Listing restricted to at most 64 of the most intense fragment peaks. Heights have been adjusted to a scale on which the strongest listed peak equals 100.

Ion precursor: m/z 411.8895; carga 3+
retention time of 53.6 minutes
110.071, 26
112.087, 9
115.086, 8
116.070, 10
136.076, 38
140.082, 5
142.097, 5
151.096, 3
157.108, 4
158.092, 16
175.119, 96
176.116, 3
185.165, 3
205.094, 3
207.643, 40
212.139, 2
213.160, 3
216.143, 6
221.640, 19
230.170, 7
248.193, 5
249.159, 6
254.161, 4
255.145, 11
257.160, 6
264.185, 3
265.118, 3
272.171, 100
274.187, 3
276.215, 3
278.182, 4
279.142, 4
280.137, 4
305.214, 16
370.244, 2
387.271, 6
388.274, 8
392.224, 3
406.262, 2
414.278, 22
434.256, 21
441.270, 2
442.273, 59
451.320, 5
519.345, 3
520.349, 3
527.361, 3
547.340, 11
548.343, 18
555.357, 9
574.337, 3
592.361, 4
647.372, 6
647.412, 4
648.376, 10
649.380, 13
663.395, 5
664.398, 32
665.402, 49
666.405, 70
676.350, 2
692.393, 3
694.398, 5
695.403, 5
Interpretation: [TMTpro]-HLYEDPR - likely
Precursor neutral mass: 1232.647 Da
Labelled peaks:
y1	175.119
y2	272.171
b1	442.273
b1^2	221.640
b2	555.357
b2^2	278.182
y1-H2O	157.108
y1-NH3	158.092
y2-H2O	254.161
y2-NH3	255.145
a1	414.278
a2	527.361
Imm-H	110.071
Imm-R-NH3	112.087
Imm-Y	136.076
cleaved tag	305.214

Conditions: Taxonomy: Homo sapiens. Proteins were cut into peptides with trypsin. Spectra were acquired by HCD fragmentation; the instrument was Orbitrap Exploris 480.